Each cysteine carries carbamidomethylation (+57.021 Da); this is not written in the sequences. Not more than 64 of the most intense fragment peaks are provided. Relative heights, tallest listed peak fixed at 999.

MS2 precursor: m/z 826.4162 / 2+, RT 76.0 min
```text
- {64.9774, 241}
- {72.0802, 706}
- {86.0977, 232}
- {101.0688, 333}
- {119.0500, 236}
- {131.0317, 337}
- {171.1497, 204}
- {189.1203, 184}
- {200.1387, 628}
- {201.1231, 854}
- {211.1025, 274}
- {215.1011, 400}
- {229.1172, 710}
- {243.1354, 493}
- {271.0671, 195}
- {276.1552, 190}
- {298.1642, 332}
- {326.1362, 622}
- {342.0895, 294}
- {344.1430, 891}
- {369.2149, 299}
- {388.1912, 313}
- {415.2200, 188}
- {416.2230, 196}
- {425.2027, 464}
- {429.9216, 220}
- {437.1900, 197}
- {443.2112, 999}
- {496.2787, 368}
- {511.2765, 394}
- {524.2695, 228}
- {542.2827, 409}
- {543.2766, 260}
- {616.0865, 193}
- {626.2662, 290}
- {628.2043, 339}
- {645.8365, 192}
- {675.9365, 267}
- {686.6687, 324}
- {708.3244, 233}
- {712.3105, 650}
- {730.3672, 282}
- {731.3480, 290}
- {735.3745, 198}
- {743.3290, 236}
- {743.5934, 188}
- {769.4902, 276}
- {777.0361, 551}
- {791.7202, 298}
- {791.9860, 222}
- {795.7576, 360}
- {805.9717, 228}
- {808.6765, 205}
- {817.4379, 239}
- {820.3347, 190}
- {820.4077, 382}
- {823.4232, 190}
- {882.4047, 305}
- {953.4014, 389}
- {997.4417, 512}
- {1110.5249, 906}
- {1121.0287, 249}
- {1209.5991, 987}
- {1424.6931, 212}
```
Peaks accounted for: y2 276.1552, y6 712.3105, y9 997.4417, y10 1110.5249, y11 1209.5991, b2 229.1172, b3 344.1430, b4 443.2112, b5 542.2827, b3-18 326.1362, b4-18 425.2027, b5-18 524.2695, a2 201.1231, int(VD) 215.1011, immonium V 72.0802, immonium L/I 86.0977
ID: EVDVVLDAVDSAYEK
How sure: 90%
Monoisotopic mass: 1650.7988 Da | Precursor mass error: +11.5 ppm | Matched intensity: 42% | Protein match: DUF2070 family protein (HFX_0620, I3R284) | Stretches of unproven order: E1-V2, D7-V9, D10-Y13, E14-K15

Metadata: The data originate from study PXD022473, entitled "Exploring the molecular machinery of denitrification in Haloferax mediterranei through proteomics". Sample source (organism): Haloferax mediterranei ATCC 33500. Conditions of this sample: strain: R-4 (ATCC 33500); material: membrane fraction (detergent micelles); genotype: wild type; treatment: anaerobic with 50 mM nitrate (denitrifying); time: 6 days anaerobic incubation; medium: 20% salt water with 0.5% yeast extract; extract: Triton X-100 solubilised membrane proteins; method: reversed-phase peptide LC, positive ESI QTOF, Auto MS/MS. Digestion was done with trypsin. Fragment ions were generated by CID.